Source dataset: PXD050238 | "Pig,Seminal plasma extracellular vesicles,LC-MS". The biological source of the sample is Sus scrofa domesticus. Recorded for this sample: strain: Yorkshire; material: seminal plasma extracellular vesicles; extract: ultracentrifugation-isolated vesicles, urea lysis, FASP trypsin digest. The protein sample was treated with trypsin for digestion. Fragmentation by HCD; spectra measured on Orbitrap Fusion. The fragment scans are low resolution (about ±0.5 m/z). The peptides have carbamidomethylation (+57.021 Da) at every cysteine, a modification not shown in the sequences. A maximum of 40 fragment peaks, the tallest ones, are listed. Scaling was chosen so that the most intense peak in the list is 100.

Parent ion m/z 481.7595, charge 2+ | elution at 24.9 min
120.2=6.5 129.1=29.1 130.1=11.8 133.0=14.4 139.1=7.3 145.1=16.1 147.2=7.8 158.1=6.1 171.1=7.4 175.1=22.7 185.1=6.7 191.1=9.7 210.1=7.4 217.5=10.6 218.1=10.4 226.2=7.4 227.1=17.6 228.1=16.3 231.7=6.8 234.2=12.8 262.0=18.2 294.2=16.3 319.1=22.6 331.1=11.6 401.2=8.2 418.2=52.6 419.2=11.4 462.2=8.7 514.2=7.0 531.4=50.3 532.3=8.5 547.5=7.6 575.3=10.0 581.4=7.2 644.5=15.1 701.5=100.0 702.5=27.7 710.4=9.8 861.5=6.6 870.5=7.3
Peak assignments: y1+ (175.1), y4+ (418.2), y4++ (210.1), y5+ (531.4), y6+ (644.5), y7+ (701.5), y8+ (861.5), b2+ (262.0), b3+ (319.1), y1-NH3+ (158.1), y4-NH3+ (401.2), y5-NH3+ (514.2), a2+ (234.2), y4+ isotope (419.2), y5+ isotope (532.3), y7+ isotope (702.5)
Top hit: TCGLIGSVR [99%]
Modifications: only the fixed ones | Molecular formula: C39H71N13O13S | Precursor mass error: +3.1 ppm | Intensity explained: 59% | Cleavages seen: 6 of 8 | Precursor neutral mass: 961.504 Da | Residues whose order the peaks leave open: G6-V8